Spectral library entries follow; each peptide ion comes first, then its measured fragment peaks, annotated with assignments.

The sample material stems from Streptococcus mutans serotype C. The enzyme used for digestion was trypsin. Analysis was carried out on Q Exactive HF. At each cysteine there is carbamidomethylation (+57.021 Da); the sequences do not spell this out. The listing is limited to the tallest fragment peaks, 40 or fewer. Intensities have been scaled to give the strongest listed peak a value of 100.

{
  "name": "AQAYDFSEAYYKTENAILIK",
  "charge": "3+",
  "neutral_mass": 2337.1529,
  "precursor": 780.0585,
  "peakList": [[166.050,24],[183.076,56,"b2-NH3"],[200.103,100,"b2"],[207.113,13,"internal-AY-CO"],[234.123,31],[235.107,16,"internal-AY"],[260.197,27,"y2"],[262.119,27],[271.140,33,"b3"],[279.096,12,"internal-YD"],[288.118,10,"internal-SEA"],[303.689,9],[350.135,21,"internal-AYD"],[373.282,25,"y3"],[375.201,23],[461.167,11],[528.787,13],[545.342,9],[713.276,9],[820.420,8],[821.936,10,"y14(2+)"],[895.480,11,"y15(2+)"],[895.968,10],[901.534,23,"y8"],[902.524,9],[952.982,9,"y16(2+)"],[953.497,13],[959.502,11],[1029.633,22,"y9"],[1034.507,9,"y17(2+)"],[1035.021,12],[1056.569,97],[1070.040,13,"y18(2+)"],[1167.584,13],[1185.609,28],[1192.692,30,"y10"],[1298.687,14],[1355.755,24,"y11"],[1426.785,16,"y12"],[1427.771,9]]
}
Conf.: very high

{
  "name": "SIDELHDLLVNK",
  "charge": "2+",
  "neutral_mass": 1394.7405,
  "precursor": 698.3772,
  "peakList": [[110.071,31,"immonium H"],[120.081,10],[129.102,61,"y1-H2O"],[130.086,17,"y1-NH3"],[147.112,29,"y1"],[173.128,100,"a2"],[175.119,8],[185.164,14],[201.123,26,"b2"],[209.092,12],[216.208,14],[226.118,25],[244.129,18,"y2-NH3"],[245.076,18,"internal-DE"],[253.092,9,"internal-HD"],[261.155,53,"y2"],[262.152,9],[316.149,21,"b3"],[360.223,15,"y3"],[366.177,10,"internal-LHD"],[445.190,15,"b4"],[473.306,9,"y4"],[479.262,16,"internal-LHDL"],[495.218,8,"internal-DELH"],[578.326,12],[586.393,9,"y5"],[598.318,9,"y10(2+)"],[610.247,13],[695.340,14,"b6"],[701.418,17,"y6"],[723.328,20],[810.361,30,"b7"],[836.415,21],[838.479,30,"y7"],[923.445,44,"b8"],[935.475,14],[951.552,11,"y8"],[1036.529,36,"b9"],[1135.604,11,"b10"],[1195.630,18,"y10"]]
}
Conf.: very high